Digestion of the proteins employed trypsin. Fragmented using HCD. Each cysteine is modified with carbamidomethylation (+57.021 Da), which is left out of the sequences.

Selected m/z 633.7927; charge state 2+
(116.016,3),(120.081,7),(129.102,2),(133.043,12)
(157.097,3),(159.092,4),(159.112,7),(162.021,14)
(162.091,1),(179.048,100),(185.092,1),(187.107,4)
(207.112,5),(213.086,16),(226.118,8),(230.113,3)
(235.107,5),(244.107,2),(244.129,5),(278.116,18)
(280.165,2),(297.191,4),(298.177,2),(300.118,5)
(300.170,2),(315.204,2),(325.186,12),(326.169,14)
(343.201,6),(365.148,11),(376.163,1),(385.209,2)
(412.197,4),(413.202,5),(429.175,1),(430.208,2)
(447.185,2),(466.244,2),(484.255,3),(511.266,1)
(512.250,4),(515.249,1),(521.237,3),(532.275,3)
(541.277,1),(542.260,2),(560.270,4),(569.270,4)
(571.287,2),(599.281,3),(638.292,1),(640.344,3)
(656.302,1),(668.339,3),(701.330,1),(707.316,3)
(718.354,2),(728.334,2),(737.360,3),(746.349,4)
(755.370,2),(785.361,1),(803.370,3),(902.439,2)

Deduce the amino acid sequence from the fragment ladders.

Precursor m/z 633.7927 at 2+ works out to 1265.571 Da neutral mass.

y ladder from the C-terminus, baseline water + proton = 19.018:
y1 179.048: +160.030 = C(+57.02)
y2 278.116: +99.068 = V
y3 365.148: +87.032 = S
y? 521.237: +156.089 = a mass that would fit R, or G + V
y? 707.316: +186.079 = W
Taking the last y ion from MH+ leaves 559.26 = an unassigned stretch

From the N-terminus, the b series, with one proton (1.007) as its origin:
b2 235.107: +234.100 = a mass that would fit A + Y, or F + S, or H + P
b4 447.185: +212.078 = a mass that would fit D + P
b5 560.270: +113.085 = L/I
b6 746.349: +186.079 = W
b7 803.370: +57.021 = G
b8 902.439: +99.069 = V
The gap from the last b ion to the whole peptide (MH+, less water) is 346.13, which corresponds to a mass that would fit C(+57.02) + W

From these steps alone: [234.100][212.078]LWGVSVC. L is written for L/I.

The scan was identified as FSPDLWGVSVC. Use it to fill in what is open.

234.100: FS, 234.100 by calculation
212.078: PD, 212.080 by calculation
The whole peptide comes to 1265.575 Da, against 1265.571 measured.

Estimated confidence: very strong
Matched peaks:
mz,ion
120.081,Imm-F
129.102,internal GV-CO
133.043,Imm-C(cam)
157.097,internal GV
159.092,Imm-W
159.112,internal VS-CO
179.048,y1
185.092,internal SP
187.107,internal VS
207.112,a2
213.086,internal PD
226.118,internal GVS-H2O
235.107,b2
244.107,internal WG
244.129,internal GVS
278.116,y2
300.118,internal SPD
300.170,internal LW
326.169,internal PDL
365.148,y3
413.202,internal SPDL
429.175,b4-H2O
430.208,internal WGVS
447.185,b4
512.250,internal PDLW
521.237,y5
532.275,a5
542.260,b5-H2O
560.270,b5
569.270,internal PDLWG
668.339,internal PDLWGV
707.316,y6
718.354,a6
728.334,b6-H2O
746.349,b6
785.361,b7-H2O
803.370,b7
902.439,b8